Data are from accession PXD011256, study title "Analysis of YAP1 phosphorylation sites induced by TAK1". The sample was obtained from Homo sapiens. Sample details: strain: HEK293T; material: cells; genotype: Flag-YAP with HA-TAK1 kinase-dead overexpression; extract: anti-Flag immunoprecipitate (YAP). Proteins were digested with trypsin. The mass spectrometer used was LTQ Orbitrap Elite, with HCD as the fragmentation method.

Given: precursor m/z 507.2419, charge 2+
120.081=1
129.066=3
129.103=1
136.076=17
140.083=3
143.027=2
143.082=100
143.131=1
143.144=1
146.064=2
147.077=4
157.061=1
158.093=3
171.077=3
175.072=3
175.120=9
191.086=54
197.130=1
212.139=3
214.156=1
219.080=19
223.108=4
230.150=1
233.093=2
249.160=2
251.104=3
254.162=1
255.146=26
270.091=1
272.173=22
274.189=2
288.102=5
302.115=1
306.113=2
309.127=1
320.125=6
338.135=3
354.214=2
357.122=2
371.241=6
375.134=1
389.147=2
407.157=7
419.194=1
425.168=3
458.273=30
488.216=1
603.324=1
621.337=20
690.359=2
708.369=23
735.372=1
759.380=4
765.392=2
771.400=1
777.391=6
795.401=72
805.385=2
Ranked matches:
* SMSSYSVPR 0.99
Modifications: none
Chemical formula: C42H68N12O15S
Explained intensity: 70%
Backbone bonds with an ion: 7 of 8
Protein match: Transcriptional coactivator YAP1 (YAP1, P46937)
Position in protein: 403-411
Species: Homo sapiens
Order not fixed by the main ion series: S1-M2
Explained peaks:
ion	m/z
imm Y	136.076
internal SS-28	147.077
internal SS-18	157.061
y1-17	158.093
internal SS	175.072
y1	175.120
a2	191.086
internal VP	197.130
b2	219.080
internal SY-28	223.108
internal SY-18	233.093
internal SY	251.104
y2-18	254.162
y2-17	255.146
y2	272.173
b3-18	288.102
b3	306.113
internal SSY-18	320.125
internal SSY	338.135
y3-17	354.214
y3	371.241
b4-18	375.134
internal SSYS	425.168
y4	458.273
y5-18	603.324
y5	621.337
y6-18	690.359
y6	708.369
y7-18	777.391
y7	795.401